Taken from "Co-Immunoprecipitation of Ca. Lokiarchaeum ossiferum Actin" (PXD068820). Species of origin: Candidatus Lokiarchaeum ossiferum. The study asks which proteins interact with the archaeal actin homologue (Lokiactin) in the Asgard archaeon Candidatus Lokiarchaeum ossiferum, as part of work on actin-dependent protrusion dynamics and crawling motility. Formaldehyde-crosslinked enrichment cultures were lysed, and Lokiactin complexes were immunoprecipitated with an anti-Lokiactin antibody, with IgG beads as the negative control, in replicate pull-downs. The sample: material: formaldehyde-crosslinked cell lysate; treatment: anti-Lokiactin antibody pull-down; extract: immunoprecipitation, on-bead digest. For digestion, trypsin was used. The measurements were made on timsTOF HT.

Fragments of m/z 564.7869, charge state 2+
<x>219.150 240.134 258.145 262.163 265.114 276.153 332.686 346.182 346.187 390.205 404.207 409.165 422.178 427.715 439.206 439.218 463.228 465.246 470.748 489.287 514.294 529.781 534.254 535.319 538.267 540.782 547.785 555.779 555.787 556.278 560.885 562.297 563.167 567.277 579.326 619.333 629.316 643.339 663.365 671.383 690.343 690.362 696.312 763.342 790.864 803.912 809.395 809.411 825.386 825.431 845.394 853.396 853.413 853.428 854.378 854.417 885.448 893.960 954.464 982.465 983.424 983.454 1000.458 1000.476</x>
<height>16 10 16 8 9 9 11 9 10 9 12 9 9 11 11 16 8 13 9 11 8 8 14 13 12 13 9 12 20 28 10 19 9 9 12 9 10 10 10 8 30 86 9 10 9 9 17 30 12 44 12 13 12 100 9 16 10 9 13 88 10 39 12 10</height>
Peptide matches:
1) YRLEQYEK, 99%
PTMs: none; Elemental formula: C51H77N13O16; Calculated mass: 1127.5611 Da; Precursor error: -1.7 ppm; Matched intensity: 34%; Backbone bonds with an ion: 6 of 7; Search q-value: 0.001; Protein match: Tungsten-containing aldehyde ferredoxin oxidoreductase (NEF87_000081, A0ABY6HJT9); Location: 673-680; Residues the ladder does not order: Y1-R2
Assignments:
y2 276.15
y3 439.22
y4 567.28
y5 696.31
y6 809.41
b4 562.30
b5 690.36
b6 853.41
b7 982.47
y2-H2O 258.15
a7 954.46
precursor-H2O^2+ 555.78
precursor-NH3^2+ 556.28
int(LEQY) 534.25